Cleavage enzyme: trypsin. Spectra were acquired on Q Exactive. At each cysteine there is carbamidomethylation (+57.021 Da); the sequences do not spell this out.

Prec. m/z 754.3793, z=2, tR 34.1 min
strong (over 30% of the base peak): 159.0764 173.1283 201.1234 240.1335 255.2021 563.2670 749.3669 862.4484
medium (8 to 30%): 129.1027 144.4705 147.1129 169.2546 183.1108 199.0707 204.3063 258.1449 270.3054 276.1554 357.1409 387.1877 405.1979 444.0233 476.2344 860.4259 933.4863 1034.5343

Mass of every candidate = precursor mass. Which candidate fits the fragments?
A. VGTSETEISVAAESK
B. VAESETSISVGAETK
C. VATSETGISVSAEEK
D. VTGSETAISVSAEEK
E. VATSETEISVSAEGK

D, i.e. VTGSETAISVSAEEK.

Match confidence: very strong
Identified fragments: 129.10: y1-H2O, 147.11: y1, 159.08: internal TG, 173.13: a2, 183.11: b2-H2O, 201.12: b2, 240.13: b3-H2O, 258.14: b3, 276.16: y2, 387.19: y3-H2O, 405.20: y3, 476.23: y4, 563.27: y5, 749.37: y7, 862.45: y8, 933.49: y9, 1034.53: y10